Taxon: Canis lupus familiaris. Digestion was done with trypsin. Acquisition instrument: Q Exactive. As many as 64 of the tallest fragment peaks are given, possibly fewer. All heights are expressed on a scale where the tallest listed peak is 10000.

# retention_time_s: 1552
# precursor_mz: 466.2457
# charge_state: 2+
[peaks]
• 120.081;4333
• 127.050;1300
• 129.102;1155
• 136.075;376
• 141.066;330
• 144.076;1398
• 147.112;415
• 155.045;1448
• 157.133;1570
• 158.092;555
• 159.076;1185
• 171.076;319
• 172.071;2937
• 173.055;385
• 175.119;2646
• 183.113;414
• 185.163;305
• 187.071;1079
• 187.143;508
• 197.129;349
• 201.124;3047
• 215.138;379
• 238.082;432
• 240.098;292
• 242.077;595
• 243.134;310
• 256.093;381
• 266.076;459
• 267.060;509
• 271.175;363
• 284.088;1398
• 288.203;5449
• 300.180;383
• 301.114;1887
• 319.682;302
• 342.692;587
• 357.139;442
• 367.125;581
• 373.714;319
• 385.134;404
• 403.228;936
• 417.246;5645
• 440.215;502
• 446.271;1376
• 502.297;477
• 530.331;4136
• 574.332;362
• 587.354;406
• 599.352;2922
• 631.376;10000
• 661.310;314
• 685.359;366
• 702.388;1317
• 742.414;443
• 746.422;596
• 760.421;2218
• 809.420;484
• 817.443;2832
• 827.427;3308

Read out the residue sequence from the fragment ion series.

The uncharged mass of the precursor at m/z 466.2457 (2+) is 930.477 Da.

y ladder, read from the C-terminal end, beginning with water plus a proton (19.018):
y1 175.119: +156.101 = R
y2 288.203: +113.084 = L/I
y3 417.246: +129.043 = E
y4 530.331: +113.085 = L/I
y5 631.376: +101.045 = T
y6 760.421: +129.045 = E
y7 817.443: +57.022 = G
The whole peptide (MH+) lies 114.04 above the last y ion, matching N

b series read N-terminus first; origin at a proton (1.007):
b2 172.071: +171.064 = a gap that may be G + N (this step gives no order)
b3 301.114: +129.043 = E

Match: NGETIELR, calculated mass 930.477 Da. The ladders do not distinguish L from I.

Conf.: near certain, 99%
Fragment assignments: 631.38 [y5]; 417.25 [y3]; 288.20 [y2]; 530.33 [y4]; 172.07 [b2]; 817.44 [y7]; 175.12 [y1]; 760.42 [y6]; 301.11 [b3]; 155.05 [b2-17]; 144.08 [a2]; 284.09 [b3-17]; 159.08 [internal GE-28]; 187.07 [internal GE]; 158.09 [y1-17]; 187.14 [internal TI-28]; 742.41 [y6-18]; 385.13 [b4-17]; 215.14 [internal TI]; 271.18 [y2-17]; 197.13 [internal TI-18]; 243.13 [internal IE]